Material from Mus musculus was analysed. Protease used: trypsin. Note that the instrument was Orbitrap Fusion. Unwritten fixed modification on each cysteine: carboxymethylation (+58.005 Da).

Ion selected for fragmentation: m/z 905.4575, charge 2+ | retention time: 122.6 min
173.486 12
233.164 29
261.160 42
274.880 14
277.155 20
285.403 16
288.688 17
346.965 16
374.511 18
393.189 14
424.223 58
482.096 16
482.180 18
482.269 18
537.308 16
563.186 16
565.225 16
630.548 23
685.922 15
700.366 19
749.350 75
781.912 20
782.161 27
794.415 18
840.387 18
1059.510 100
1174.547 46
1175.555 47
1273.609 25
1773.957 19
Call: LFYLVDPNVPVGSCTK
ID confidence: 90%
Mods: only the fixed ones | Formula: C83H128N18O25S | Intensity explained: 57% | Bonds covered: 6 of 15 | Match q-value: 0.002 | Protein: Suppressor of tumorigenicity 14 protein homolog (St14, P56677) | Protein positions: 384-399 | Taxon: Mus musculus | Neutral mass: 1808.900 Da
Peak labels: {"a2": 233.164, "b2": 261.160, "int. YL": 277.155, "b3": 424.223, "b4": 537.308, "y7": 749.350, "y10": 1059.510, "y11": 1174.547, "y11 M+1": 1175.555, "y12": 1273.609}